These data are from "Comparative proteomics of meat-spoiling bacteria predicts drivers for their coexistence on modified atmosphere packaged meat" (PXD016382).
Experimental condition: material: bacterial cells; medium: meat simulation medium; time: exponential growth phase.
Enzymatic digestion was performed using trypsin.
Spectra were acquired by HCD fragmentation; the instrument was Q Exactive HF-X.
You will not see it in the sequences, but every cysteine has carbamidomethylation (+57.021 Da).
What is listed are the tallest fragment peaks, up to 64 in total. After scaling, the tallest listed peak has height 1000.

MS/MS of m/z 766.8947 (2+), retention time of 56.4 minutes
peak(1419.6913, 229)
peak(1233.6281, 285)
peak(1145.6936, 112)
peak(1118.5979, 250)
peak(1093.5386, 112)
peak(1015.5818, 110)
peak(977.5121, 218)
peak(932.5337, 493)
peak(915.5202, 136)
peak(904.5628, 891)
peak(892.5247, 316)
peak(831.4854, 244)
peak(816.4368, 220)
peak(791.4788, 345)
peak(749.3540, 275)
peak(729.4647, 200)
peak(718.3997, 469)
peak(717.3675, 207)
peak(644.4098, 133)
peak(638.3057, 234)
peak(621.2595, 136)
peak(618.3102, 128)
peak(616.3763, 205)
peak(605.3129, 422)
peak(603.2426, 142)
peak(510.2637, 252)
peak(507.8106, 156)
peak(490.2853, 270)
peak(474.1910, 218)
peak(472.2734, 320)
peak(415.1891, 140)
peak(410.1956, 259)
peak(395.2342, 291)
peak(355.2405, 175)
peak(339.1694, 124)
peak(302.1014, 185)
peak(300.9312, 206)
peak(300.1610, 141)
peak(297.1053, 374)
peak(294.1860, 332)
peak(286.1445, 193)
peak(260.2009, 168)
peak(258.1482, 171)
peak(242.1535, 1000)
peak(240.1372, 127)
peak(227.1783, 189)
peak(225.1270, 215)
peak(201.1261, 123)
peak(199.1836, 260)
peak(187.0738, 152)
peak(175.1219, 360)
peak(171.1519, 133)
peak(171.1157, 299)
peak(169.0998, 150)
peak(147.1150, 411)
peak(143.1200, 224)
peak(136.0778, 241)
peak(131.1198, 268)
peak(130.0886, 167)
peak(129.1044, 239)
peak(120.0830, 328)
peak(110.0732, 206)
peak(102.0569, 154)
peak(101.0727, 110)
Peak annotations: 102.0569 (immonium E), 143.1200 (a2), 171.1157 (b2), 175.1219 (y1), 300.1610 (b3), 302.1014 (internal-GED), 415.1891 (b4), 472.2734 (y3-H2O), 490.2853 (y3), 605.3129 (y4), 718.3997 (y5), 831.4854 (y6), 932.5337 (y7), 1118.5979 (y9), 1233.6281 (y10), 1419.6913 (y12)
Shortlist:
1. IGEDGETLIDW[+15.9949]IR 0.75
2. something unlisted 0.25
Observed mass: 1531.775 Da